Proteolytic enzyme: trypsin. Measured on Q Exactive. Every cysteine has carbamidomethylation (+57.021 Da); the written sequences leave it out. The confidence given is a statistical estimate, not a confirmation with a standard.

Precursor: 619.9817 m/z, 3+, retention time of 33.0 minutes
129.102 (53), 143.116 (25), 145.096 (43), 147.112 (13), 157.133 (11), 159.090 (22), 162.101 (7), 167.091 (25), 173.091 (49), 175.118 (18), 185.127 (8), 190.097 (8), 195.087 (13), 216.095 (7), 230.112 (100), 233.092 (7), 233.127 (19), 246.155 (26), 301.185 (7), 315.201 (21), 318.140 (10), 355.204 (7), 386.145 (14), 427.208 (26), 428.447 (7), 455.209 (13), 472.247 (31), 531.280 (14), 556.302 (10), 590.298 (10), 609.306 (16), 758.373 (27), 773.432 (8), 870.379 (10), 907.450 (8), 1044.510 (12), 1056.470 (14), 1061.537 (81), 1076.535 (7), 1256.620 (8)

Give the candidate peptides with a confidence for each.
1. TAGIPYGHPNQLHPEAR: very high

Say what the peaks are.
y(1) at 175.12, y(2) at 246.16, y(4) at 472.25, y(5) at 609.31, y(9) at 1061.54, y(9)^2+ at 531.28, y(13)^2+ at 758.37, b(2) at 173.09, b(3) at 230.11, y(9)-17 at 1044.51, a(2) at 145.10, int(GH-28) at 167.09, int(GH) at 195.09, int(PYG) at 318.14, int(PNQLH) at 590.30